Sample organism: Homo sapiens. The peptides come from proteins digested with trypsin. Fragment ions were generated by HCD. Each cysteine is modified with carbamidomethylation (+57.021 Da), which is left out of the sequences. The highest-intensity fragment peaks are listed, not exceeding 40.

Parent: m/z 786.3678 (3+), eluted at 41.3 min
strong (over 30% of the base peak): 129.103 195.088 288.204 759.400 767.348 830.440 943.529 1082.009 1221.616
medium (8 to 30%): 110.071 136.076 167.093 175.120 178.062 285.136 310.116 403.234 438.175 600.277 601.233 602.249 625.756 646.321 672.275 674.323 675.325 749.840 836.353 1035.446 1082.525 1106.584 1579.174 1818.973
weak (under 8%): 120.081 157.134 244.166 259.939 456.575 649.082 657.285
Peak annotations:
175.120 y1
288.204 y2
403.234 y3
646.321 y5
759.400 y6
830.440 y7
943.529 y8
1106.584 y9
1221.616 y10
195.088 b2
310.116 b3
438.175 b4
601.233 b5
672.275 b6
625.756 b11²⁺
167.093 a2
110.071 immonium H
136.076 immonium Y
Proposed peptide: GHDQYAYDGKDYIALNEDLR via the M+1 peak
Confidence in the match: fairly confident, 90%
Other candidates: none close
Modified residues: none
Elemental formula: C103H150N28O36
Share of listed intensity explained: 62%
Cleavages seen: 14 of 19
From protein: HLA class I histocompatibility antigen, B alpha chain (HLA-B, P01889)
Position in protein: 136-155
Species: Homo sapiens